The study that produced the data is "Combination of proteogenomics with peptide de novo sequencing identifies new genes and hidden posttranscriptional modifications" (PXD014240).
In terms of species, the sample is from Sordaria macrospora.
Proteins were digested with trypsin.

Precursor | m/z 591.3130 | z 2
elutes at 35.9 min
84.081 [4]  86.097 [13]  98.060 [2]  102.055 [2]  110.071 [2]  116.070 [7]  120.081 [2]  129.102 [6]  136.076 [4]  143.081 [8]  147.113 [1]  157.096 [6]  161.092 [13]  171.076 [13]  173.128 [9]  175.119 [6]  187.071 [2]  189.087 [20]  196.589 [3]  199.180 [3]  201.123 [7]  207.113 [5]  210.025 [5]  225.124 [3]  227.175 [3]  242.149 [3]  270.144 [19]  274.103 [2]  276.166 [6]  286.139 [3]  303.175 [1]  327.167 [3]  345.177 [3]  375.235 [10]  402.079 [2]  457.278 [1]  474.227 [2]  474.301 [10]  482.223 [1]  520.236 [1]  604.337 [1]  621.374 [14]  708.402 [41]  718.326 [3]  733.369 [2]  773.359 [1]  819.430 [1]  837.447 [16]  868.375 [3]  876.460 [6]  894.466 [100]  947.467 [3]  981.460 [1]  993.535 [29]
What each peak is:
175.119 y1
276.166 y2
375.235 y3
474.301 y4
621.374 y5
708.402 y6
837.447 y7
894.466 y8
993.535 y9
189.087 b2
345.177 b4
457.278 y4-NH3
819.430 y7-H2O
876.460 y8-H2O
171.076 b2-H2O
270.144 b3-H2O
327.167 b4-H2O
161.092 a2
129.102 internal-VG-CO
157.096 internal-VG
173.128 internal-TV-CO
187.071 internal-GE
201.123 internal-TV
274.103 internal-GES
286.139 internal-VGE
102.055 imm. E
120.081 imm. F
Candidate peptides:
* STVGESFVVTR (99%)
Mods: none; Calculated mass: 1180.6088 Da; Backbone bonds with an ion: 9 of 10; Protein: DNA repair protein RAD50 (SMACR_00184, A0A8S9A5H8); Observed mass: 1180.611 Da; Stretches of unproven order: S1-T2